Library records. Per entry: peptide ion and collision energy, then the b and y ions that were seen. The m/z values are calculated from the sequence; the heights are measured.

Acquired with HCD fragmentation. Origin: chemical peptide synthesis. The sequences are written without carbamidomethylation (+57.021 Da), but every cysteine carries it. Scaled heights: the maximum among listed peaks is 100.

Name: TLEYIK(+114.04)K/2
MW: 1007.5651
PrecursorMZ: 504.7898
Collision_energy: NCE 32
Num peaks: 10
147.11 5 y_1
215.14 62 b_2
344.18 13 b_3
389.25 51 y_2
454.27 2 y_6^2
502.33 29 y_3
507.24 3 b_4
665.40 58 y_4
794.44 100 y_5
907.52 6 y_6

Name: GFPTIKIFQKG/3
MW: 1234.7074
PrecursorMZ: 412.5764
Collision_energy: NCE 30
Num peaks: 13
204.13 54 y_2
205.10 33 b_2
240.13 17 y_4^2
332.19 8 y_3
360.72 23 y_6^2
417.27 18 y_7^2
467.79 54 y_8^2
479.26 33 y_4
516.32 100 y_9^2
592.35 29 y_5
720.44 45 y_6
833.52 19 y_7
934.57 24 y_8

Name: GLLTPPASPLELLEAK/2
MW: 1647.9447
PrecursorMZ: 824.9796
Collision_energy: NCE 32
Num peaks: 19
147.11 6 y_1
171.11 16 b_2
218.15 12 y_2
284.20 19 b_3
347.19 3 y_3
385.24 18 b_4
460.28 3 y_4
500.29 1 y_9^2
573.36 3 y_5
584.33 12 y_11^2
632.86 100 y_12^2
683.38 2 y_13^2
702.40 1 y_6
912.54 14 y_8
999.57 8 y_9
1070.61 7 y_10
1167.66 22 y_11
1264.71 54 y_12
1365.76 3 y_13

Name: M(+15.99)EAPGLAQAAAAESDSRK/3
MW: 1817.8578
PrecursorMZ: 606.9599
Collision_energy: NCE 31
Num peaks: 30
147.11 3 y_1
277.09 36 b_2
348.12 47 b_3
361.18 1 y_6^2
390.25 14 y_3
396.70 4 y_7^2
432.21 5 y_8^2
467.73 4 y_9^2
502.20 2 b_5
503.25 2 y_10^2
505.27 3 y_4
567.28 3 y_11^2
592.30 13 y_5
602.80 7 y_12^2
615.28 11 b_6
659.34 3 y_13^2
686.32 6 b_7
687.85 7 y_14^2
721.35 13 y_6
736.38 100 y_15^2
771.90 21 y_16^2
792.38 21 y_7
814.38 3 b_8
836.42 2 y_17^2
863.42 22 y_8
885.41 2 b_9
934.46 18 y_9
1005.50 14 y_10
1133.55 5 y_11
1204.59 4 y_12

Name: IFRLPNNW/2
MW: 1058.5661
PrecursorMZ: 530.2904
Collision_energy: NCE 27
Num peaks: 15
205.10 89 y_1
261.16 12 b_2
314.20 2 b_5^2
319.14 23 y_2
371.22 5 b_6^2
417.26 27 b_3
428.25 20 b_7^2
433.18 4 y_3
530.34 34 b_4
627.40 5 b_5
643.32 10 y_5
741.44 56 b_6
799.42 42 y_6
855.48 100 b_7
946.49 34 y_7